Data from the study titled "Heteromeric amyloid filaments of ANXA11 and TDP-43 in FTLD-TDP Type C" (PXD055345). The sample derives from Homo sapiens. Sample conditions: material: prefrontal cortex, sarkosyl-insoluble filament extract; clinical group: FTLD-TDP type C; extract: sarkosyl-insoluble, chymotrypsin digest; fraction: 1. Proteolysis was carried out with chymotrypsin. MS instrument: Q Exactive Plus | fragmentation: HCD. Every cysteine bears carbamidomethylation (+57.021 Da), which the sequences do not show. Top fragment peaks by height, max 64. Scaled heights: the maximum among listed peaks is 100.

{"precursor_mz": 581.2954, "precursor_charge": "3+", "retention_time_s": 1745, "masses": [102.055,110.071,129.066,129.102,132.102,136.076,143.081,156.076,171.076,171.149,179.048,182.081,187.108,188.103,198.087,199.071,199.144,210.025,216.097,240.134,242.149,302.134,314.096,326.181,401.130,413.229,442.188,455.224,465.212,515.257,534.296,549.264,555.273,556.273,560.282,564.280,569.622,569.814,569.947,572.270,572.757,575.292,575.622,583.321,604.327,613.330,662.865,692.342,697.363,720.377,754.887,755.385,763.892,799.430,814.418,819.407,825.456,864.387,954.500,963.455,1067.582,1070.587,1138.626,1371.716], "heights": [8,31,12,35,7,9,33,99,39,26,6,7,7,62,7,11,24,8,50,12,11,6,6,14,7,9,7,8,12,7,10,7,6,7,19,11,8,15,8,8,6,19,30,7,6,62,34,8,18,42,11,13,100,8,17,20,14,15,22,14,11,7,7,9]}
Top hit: NTSDVSAIEKNKEGLH
Certainty: confident, 99%
Alternative assignments: none in contention
Calculated monoisotopic mass: 1740.8642 Da; Precursor error: +0.1 ppm; Source protein: Hexokinase-1 (HK1, P19367); Residues: 335-350; Taxon: Homo sapiens; Measured neutral mass: 1740.864 Da
Annotation:
m/z 102.055: Imm-E
m/z 110.071: Imm-H
m/z 156.076: y1
m/z 187.108: internal VS
m/z 188.103: a2
m/z 198.087: b2-18
m/z 199.071: b2-17
m/z 216.097: b2
m/z 302.134: internal SDV
m/z 326.181: y3
m/z 401.130: b4-17
m/z 413.229: y7^2
m/z 455.224: y4
m/z 534.296: y9^2
m/z 569.814: y10^2
m/z 575.292: precursor-18^3
m/z 575.622: precursor-17^3
m/z 583.321: y5
m/z 604.327: y11-18^2
m/z 613.330: y11^2
m/z 662.865: y12^2
m/z 697.363: y6
m/z 720.377: y13^2
m/z 754.887: y14-18^2
m/z 755.385: y14-17^2
m/z 763.892: y14^2
m/z 814.418: y15^2
m/z 825.456: y7
m/z 954.500: y8
m/z 1067.582: y9
m/z 1138.626: y10